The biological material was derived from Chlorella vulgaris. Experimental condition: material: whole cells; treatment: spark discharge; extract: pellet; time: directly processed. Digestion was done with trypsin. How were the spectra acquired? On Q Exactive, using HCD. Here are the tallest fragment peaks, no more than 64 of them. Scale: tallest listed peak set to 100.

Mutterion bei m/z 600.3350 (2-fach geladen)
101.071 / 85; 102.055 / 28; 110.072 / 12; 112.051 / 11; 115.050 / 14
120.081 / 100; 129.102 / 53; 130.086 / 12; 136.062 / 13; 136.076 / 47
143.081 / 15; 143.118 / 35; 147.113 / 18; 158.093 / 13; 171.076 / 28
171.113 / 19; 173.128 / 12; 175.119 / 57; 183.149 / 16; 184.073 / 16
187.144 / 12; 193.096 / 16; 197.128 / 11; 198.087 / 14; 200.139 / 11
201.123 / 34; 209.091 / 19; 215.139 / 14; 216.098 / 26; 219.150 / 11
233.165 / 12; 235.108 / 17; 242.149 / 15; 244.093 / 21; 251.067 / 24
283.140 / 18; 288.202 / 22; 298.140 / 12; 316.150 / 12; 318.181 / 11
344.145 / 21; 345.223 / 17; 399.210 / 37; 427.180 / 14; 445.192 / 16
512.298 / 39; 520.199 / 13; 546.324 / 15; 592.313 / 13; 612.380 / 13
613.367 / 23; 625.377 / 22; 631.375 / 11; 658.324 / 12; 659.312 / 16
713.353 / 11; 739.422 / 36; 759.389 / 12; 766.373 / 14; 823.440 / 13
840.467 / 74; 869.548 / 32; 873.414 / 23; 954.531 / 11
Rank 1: [Carbamidomethyl]-ASDPLLAQLSK
Match confidence: speculative, 35%
Fragment matches: [(101.071, "a1"), (129.102, "y1-H2O"), (130.086, "y1-NH3"), (147.113, "y1"), (198.087, "b2-H2O"), (216.098, "b2"), (546.324, "y5"), (869.548, "y8")]